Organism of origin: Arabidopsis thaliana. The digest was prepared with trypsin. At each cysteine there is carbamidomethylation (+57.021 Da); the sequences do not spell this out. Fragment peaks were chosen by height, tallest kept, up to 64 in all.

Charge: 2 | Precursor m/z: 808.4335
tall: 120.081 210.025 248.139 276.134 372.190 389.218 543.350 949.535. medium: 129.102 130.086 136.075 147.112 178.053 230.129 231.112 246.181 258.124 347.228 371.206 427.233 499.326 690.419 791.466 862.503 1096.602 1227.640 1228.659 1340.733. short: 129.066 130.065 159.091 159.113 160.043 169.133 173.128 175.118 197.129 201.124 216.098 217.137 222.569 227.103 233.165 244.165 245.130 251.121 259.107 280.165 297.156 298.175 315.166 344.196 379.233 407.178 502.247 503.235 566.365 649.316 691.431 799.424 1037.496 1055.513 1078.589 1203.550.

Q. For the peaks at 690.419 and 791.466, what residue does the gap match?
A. Measured gap 101.047 versus residue mass 101.048: a match to threonine (T).

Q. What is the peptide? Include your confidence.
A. QFLMFSATFPVTVK
Estimated confidence: 0.99

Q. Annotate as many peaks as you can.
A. imm(F) 120.081; y1-H2O 129.102; y1-NH3 130.086; y1 147.112; int PV-CO 169.133; int VT-CO 173.128; int PV 197.129; int VT 201.124; int LM-CO 217.137; int LM 245.130; y2 246.181; a2 248.139; b2-H2O 258.124; b2-NH3 259.107; b2 276.134; int PVT-H2O 280.165; int PVT 298.175; int FPV 344.196; y3 347.228; b3-H2O 371.206; b3-NH3 372.190; b3 389.218; b4-H2O 502.247; b4-NH3 503.235; y5 543.350; b5-H2O 649.316; y6 690.419; y7 791.466; prec-H2O²⁺ 799.424; y8 862.503; y9 949.535; y10-H2O 1078.589; y10 1096.602; y11 1227.640; y12 1340.733

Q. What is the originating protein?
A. DEAD-box ATP-dependent RNA helicase 12 (RH12, Q9M2E0), residues 299 to 312.

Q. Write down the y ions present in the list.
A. y1, y2, y3, y5, y6, y7, y8, y9, y10, y11 and y12.